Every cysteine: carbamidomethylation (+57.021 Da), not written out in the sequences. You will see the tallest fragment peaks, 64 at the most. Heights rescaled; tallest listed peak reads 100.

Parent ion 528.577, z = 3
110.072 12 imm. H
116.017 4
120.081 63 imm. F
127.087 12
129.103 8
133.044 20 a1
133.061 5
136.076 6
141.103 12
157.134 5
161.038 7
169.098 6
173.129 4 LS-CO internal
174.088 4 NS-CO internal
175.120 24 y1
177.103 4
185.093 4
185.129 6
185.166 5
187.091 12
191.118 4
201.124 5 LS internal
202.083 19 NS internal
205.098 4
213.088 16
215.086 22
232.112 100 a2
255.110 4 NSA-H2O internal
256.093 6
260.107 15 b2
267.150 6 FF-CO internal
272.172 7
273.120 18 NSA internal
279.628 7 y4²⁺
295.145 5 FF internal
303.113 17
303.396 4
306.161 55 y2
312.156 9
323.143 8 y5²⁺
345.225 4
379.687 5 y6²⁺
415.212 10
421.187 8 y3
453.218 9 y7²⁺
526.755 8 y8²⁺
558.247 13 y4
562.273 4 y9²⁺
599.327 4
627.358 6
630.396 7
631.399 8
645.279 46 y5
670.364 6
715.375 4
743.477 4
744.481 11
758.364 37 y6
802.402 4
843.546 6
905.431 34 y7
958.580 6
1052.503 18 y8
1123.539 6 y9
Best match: CVNSAFFLSHDMR
Estimated probability: 50%
Other possibilities: CVNSAFFISHDMR, probability 50%
Neutral mass: 1582.709 Da

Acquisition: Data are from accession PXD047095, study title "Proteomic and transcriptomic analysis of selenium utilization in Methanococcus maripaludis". The sample was taken from Methanococcus maripaludis. Experimental condition: strain: JJ (DSM 2067); genome: CP026606; material: cells; medium: McSe medium. Proteolytic enzyme: trypsin. Fragment spectra were generated by HCD and measured on Q Exactive.